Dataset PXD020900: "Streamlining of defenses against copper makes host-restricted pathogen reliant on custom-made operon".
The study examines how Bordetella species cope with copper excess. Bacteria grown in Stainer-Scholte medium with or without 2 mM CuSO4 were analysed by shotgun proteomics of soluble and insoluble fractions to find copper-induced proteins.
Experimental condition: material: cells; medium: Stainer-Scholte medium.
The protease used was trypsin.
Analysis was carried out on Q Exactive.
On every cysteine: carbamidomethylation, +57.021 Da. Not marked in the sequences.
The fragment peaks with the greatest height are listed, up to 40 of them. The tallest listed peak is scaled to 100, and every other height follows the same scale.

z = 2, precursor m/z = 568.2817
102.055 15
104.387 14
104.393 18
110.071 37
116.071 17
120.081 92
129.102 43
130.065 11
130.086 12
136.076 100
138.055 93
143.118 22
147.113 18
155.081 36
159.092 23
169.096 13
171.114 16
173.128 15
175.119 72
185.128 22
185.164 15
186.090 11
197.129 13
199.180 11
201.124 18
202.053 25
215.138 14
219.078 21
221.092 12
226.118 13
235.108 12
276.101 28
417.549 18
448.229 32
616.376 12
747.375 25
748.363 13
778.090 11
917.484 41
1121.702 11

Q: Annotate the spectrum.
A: 175.119 y1 +R | 448.229 y3 +WS | 747.375 y6 +AID | 917.484 y8 +GL | 219.078 b2 +AM(ox) | 276.101 b3 +G | 155.081 b2-CH4SO | 159.092 imm W

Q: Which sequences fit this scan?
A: AM(ox)GLAIDWSR - 0.99

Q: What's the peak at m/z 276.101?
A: Peak at m/z 276.101, assigned b3: the first 3 residues (AMG), charge 1+.

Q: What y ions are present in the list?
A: y1, y3, y6 and y8.

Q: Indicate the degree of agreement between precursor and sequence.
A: The calculated m/z comes out at 568.2819, for an error of -0.3 ppm.